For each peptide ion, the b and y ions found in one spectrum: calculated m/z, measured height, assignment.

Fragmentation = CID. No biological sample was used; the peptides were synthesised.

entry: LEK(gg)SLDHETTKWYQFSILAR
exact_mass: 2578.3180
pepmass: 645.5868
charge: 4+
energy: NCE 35
mass: [243.134, 246.156, 353.716, 359.240, 466.240, 469.241, 472.324, 485.272, 499.277, 505.277, 528.267, 533.762, 559.356, 572.304, 582.621, 584.286, 592.317, 593.977, 625.307, 632.320, 634.810, 656.364, 670.014, 674.330, 685.388, 698.857, 703.341, 706.425, 757.412, 778.730, 779.738, 791.897, 800.415, 802.409, 822.752, 834.483, 873.428, 890.462, 937.474, 947.976, 997.547, 1010.992, 1054.508, 1183.626]
intensity: [0.06, 0.02, 0.01, 0.06, 0.01, 0.03, 0.09, 0.05, 0.01, 0.01, 0.02, 0.07, 0.20, 0.03, 0.04, 0.05, 0.02, 0.22, 0.09, 0.09, 0.15, 0.02, 0.06, 0.05, 0.01, 0.23, 0.05, 0.23, 0.17, 0.02, 1.00, 0.03, 0.05, 0.02, 0.29, 0.07, 0.02, 0.02, 0.07, 0.02, 0.04, 0.02, 0.03, 0.03]
label: ["b2", "y2", "y6 2+", "y3", "b11 3+", "b7 2+", "y4", "b3", "y8 2+", "y12 3+", "b12 3+", "b8 2+", "y5", "b4", "b13 3+", "b9 2+", "y9 2+", "y14 3+", "b14 3+", "y15 3+", "b10 2+", "y10 2+", "y16 3+", "b15 3+", "b5", "b11 2+", "b16 3+", "y6", "y12 2+", "b18 3+", "y18 3+", "b12 2+", "b6", "b19 3+", "y19 3+", "y7", "b13 2+", "y14 2+", "b7", "y15 2+", "y8", "b15 2+", "b16 2+", "y9"]

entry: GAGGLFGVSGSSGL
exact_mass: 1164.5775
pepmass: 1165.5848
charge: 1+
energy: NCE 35
mass: [356.193, 420.209, 503.261, 507.241, 560.283, 606.309, 659.351, 663.331, 746.383, 803.405, 810.399, 890.437, 923.483, 977.469, 980.505, 1034.490, 1037.526, 1108.563]
intensity: [0.02, 0.05, 0.12, 0.24, 0.07, 0.18, 0.72, 0.78, 0.48, 0.34, 1.00, 0.53, 0.34, 0.79, 0.42, 0.96, 0.45, 0.04]
label: ["b5", "y5", "b6", "y6", "b7", "y7", "b8", "y8", "b9", "b10", "y9", "b11", "y10", "b12", "y11", "b13", "y12", "y13"]

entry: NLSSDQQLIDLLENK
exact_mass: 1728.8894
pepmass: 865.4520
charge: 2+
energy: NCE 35
mass: [261.156, 315.166, 390.198, 503.282, 517.225, 607.343, 616.366, 645.284, 708.372, 731.393, 751.888, 773.342, 808.430, 844.477, 886.427, 957.562, 999.511, 1085.620, 1114.537, 1213.679, 1227.622, 1328.706, 1340.706, 1415.738, 1469.748, 1502.770, 1583.791]
intensity: [0.07, 0.02, 0.21, 0.30, 0.05, 0.02, 0.22, 0.05, 0.02, 1.00, 0.36, 0.11, 0.10, 0.42, 0.10, 0.33, 0.31, 0.19, 0.15, 0.16, 0.17, 0.11, 0.23, 0.27, 0.10, 0.32, 0.03]
label: ["y2", "b3", "y3", "y4", "b5", "y10 2+", "y5", "b6", "y12 2+", "y6", "y13 2+", "b7", "y14 2+", "y7", "b8", "y8", "b9", "y9", "b10", "y10", "b11", "y11", "b12", "y12", "b13", "y13", "b14"]

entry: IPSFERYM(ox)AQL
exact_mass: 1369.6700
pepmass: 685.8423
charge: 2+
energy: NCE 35
mass: [211.144, 260.160, 298.176, 331.198, 445.245, 463.724, 478.233, 520.747, 537.258, 556.266, 574.287, 580.774, 620.295, 629.300, 641.296, 730.388, 797.397, 893.452, 926.440, 1040.487, 1073.508, 1111.524, 1160.541, 1257.593]
intensity: [0.02, 0.02, 0.02, 0.02, 0.02, 0.02, 0.02, 0.04, 0.01, 0.05, 0.05, 0.02, 0.64, 1.00, 0.03, 0.05, 0.06, 0.04, 0.08, 0.10, 0.05, 0.10, 0.16, 0.03]
label: ["b2", "y2", "b3", "y3", "b4", "y7 2+", "y4", "b8 2+", "y8 2+", "b9 2+", "b5", "y9 2+", "b10 2+", "y10 2+", "y5", "b6", "y6", "b7", "y7", "b8", "y8", "b9", "y9", "y10"]

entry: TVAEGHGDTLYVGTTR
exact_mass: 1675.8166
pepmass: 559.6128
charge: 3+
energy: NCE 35
mass: [201.123, 267.156, 276.167, 348.687, 377.214, 405.229, 434.236, 491.235, 533.304, 541.777, 572.767, 622.301, 638.818, 650.812, 696.367, 701.336, 703.339, 738.857, 767.332, 868.380, 981.464, 1144.527]
intensity: [0.06, 0.06, 0.01, 0.12, 0.08, 0.01, 0.76, 0.15, 0.37, 0.03, 0.16, 0.25, 0.03, 0.07, 0.24, 0.02, 0.03, 1.00, 0.01, 0.03, 0.15, 0.09]
label: ["b2", "y5 2+", "y2", "y6 2+", "y3", "y7 2+", "y4", "b10 2+", "y5", "y10 2+", "b11 2+", "b12 2+", "y12 2+", "b13 2+", "y6", "b14 2+", "y13 2+", "y14 2+", "b8", "b9", "b10", "b11"]

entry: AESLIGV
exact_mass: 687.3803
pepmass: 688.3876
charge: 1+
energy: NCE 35
mass: [201.087, 288.192, 401.276, 488.308, 514.287, 571.309]
intensity: [0.02, 0.06, 0.24, 0.07, 1.00, 0.31]
label: ["b2", "y3", "y4", "y5", "b5", "b6"]

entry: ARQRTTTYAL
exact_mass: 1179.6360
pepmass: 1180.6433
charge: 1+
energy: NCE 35
mass: [512.305, 613.353, 669.345, 714.401, 815.448, 953.505, 978.512, 1049.549]
intensity: [0.28, 0.41, 0.07, 0.38, 0.59, 1.00, 0.66, 0.45]
label: ["b4", "b5", "y6", "b6", "b7", "y8", "b8", "b9"]

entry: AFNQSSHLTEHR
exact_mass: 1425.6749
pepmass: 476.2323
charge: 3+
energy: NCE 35
mass: [219.113, 312.178, 396.709, 440.225, 441.220, 461.214, 483.741, 542.268, 548.246, 604.792, 655.352, 678.326]
intensity: [0.05, 0.03, 0.02, 0.03, 0.02, 0.01, 0.03, 0.02, 0.08, 1.00, 0.01, 0.05]
label: ["b2", "y2", "y6 2+", "y7 2+", "y3", "b4", "y8 2+", "y4", "b5", "y10 2+", "y5", "y11 2+"]

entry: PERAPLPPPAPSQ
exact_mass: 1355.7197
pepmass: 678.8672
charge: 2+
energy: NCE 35
mass: [234.108, 331.161, 383.204, 402.198, 429.745, 454.241, 478.272, 499.251, 513.790, 551.294, 562.317, 565.819, 596.304, 605.833, 630.341, 664.378, 693.357, 761.430, 806.441, 858.483, 903.493, 955.536, 974.531, 1026.573, 1130.632, 1210.658]
intensity: [0.02, 0.26, 0.03, 0.01, 0.02, 0.04, 0.02, 0.08, 0.08, 0.01, 0.06, 0.01, 0.26, 0.19, 0.02, 0.85, 1.00, 0.17, 0.01, 0.07, 0.04, 0.02, 0.04, 0.65, 0.02, 0.03]
label: ["y2", "y3", "b3", "y4", "b8 2+", "b4", "b9 2+", "y5", "b10 2+", "b5", "b11 2+", "y11 2+", "y6", "b12 2+", "y12 2+", "b6", "y7", "b7", "y8", "b8", "y9", "b9", "y10", "b10", "y11", "b12"]

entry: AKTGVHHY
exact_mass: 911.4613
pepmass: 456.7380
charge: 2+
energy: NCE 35
mass: [179.608, 182.081, 200.139, 229.142, 297.672, 301.187, 319.140, 357.172, 358.208, 366.201, 421.219, 456.199, 457.277, 555.267, 594.336, 612.289, 713.337, 731.395]
intensity: [0.05, 0.29, 0.35, 0.11, 0.02, 0.17, 0.26, 0.18, 0.05, 0.77, 0.61, 0.02, 0.26, 0.11, 0.35, 0.48, 1.00, 0.14]
label: ["b4 2+", "y1", "b2", "b5 2+", "b6 2+", "b3", "y2", "y6 2+", "b4", "b7 2+", "y7 2+", "y3", "b5", "y4", "b6", "y5", "y6", "b7"]

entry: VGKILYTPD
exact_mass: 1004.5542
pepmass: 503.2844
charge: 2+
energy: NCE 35
mass: [157.097, 199.642, 231.098, 285.192, 332.145, 337.715, 388.239, 398.276, 425.239, 436.766, 453.750, 495.209, 511.360, 608.293, 674.424, 721.377, 775.471, 849.472, 906.493]
intensity: [0.01, 0.03, 0.82, 0.04, 0.56, 0.02, 0.02, 0.08, 0.03, 0.09, 0.04, 0.24, 0.28, 0.04, 0.68, 0.06, 1.00, 0.04, 0.04]
label: ["b2", "b4 2+", "y2", "b3", "y3", "b6 2+", "b7 2+", "b4", "y7 2+", "b8 2+", "y8 2+", "y4", "b5", "y5", "b6", "y6", "b7", "y7", "y8"]